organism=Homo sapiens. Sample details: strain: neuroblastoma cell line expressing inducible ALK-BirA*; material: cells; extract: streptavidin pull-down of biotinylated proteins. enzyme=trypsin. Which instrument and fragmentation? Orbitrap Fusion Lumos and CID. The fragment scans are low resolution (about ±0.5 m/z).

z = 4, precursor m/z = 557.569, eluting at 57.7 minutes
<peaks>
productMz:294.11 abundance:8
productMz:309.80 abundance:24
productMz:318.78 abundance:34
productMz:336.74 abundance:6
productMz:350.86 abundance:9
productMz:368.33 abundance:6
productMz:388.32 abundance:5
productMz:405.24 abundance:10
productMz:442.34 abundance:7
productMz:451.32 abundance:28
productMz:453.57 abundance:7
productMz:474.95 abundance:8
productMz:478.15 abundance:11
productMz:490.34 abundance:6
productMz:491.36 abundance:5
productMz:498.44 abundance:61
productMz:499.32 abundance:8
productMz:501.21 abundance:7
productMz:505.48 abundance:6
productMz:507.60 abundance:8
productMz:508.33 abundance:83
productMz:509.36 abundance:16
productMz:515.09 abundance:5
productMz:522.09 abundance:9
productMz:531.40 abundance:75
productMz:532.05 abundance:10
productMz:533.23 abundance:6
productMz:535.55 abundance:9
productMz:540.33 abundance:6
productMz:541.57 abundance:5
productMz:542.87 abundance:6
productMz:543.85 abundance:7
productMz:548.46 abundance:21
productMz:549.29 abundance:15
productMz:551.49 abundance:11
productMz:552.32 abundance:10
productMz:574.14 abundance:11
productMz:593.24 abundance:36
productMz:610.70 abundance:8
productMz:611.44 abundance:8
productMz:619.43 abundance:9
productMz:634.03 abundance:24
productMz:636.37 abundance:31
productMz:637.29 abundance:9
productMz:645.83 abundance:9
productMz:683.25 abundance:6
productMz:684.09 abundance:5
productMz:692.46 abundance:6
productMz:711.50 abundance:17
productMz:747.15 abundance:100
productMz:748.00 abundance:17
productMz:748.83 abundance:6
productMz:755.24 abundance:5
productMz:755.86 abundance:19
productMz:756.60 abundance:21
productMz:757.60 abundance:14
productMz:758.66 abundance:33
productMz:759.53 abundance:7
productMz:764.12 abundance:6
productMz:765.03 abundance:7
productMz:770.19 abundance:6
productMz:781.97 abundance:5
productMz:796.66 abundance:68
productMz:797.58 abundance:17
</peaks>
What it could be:
#1 (tmtpro)-GQPLPDHLQMAVQGK(tmtpro) (confidence 99%)
Elemental formula: C86[13C]14H165N23[15N]4O27S
Monoisotopic mass: 2226.2440 Da
Share of listed intensity explained: 38%
Source protein: SWI/SNF-related matrix-associated actin-dependent regulator of chromatin subfamily A member 4 (SMARCA4, P51532)
Order not fixed by the main ion series: G1-Q9
Labelled peaks: 318.78 (y3(2+)) | 451.32 (y1) | 508.33 (y2) | 509.36 (y2 iso1) | 619.43 (y3-NH3) | 636.37 (y3) | 637.29 (y3 iso1) | 645.83 (b9(2+)) | 711.50 (b10(2+)) | 747.15 (b11(2+)) | 796.66 (b12(2+))